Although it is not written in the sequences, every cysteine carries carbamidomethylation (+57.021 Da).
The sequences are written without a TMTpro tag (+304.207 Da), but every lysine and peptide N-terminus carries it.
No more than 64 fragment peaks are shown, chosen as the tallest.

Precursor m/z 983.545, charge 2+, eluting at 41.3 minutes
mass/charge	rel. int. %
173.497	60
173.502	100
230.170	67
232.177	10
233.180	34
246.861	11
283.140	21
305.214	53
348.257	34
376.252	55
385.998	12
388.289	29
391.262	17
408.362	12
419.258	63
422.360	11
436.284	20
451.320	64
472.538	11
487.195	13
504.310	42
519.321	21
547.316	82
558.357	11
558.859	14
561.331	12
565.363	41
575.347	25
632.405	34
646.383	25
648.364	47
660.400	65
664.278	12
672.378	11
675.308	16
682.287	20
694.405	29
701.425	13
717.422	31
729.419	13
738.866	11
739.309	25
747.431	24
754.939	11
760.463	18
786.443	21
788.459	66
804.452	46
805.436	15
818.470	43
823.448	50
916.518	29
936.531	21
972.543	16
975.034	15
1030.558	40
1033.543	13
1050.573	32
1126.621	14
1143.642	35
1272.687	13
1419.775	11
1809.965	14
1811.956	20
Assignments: 451.32 (y1), 565.36 (y2), 694.41 (y3), 823.45 (y4), 936.53 (y5), 1050.57 (y6), 1419.78 (y9), 419.26 (b1), 547.32 (b2), 660.40 (b3), 788.46 (b4), 916.52 (b5), 1030.56 (b6), 1143.64 (b7), 1272.69 (b8), 805.44 (y4-H2O), 1033.54 (y6-NH3), 1126.62 (b7-NH3), 391.26 (a1), 519.32 (a2), 632.41 (a3), 760.46 (a4), 975.03 (precursor-NH3^2+), 305.21 (cleaved tag)
Possible peptides:
1) NQLQQNIEENK	near certain, 99%
Elemental formula: C71[13C]14H142N20[15N]4O28; Explained intensity: 45%; From protein: Neurabin-1 (Ppp1r9a, O35867); Measured neutral mass: 1965.075 Da

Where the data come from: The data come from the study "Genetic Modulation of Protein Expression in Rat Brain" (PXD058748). The sample analysed here came from Rattus norvegicus. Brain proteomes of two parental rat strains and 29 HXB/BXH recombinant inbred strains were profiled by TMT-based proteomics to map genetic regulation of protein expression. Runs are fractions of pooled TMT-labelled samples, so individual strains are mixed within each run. Conditions of this sample: material: whole brain. Peptides were produced with trypsin as the protease. These are HCD spectra acquired on Orbitrap Fusion.